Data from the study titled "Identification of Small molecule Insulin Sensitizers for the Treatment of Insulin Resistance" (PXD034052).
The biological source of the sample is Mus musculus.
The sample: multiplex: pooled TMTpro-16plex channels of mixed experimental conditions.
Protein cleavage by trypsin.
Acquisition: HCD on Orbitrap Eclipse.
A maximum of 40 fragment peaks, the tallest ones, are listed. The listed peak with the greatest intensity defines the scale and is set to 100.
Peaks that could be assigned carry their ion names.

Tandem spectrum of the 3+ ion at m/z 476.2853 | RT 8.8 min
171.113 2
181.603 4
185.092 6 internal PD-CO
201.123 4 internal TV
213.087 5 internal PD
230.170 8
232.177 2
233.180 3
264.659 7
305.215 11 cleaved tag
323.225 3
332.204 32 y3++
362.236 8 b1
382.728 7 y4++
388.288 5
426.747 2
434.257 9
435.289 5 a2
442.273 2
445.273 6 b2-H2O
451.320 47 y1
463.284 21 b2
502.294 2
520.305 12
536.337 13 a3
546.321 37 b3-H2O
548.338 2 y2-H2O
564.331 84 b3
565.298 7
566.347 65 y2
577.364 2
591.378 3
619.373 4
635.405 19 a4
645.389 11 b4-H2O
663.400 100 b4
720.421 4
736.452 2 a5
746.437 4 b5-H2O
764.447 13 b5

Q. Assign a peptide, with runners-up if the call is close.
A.
  (+304.21)-GTTVTPDK(+304.21) (confidence 99%)

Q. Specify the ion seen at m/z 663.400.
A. m/z 663.400 is assigned as b4, that is, the first 4 residues (GTTV), charge 1+.

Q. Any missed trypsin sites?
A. No, none.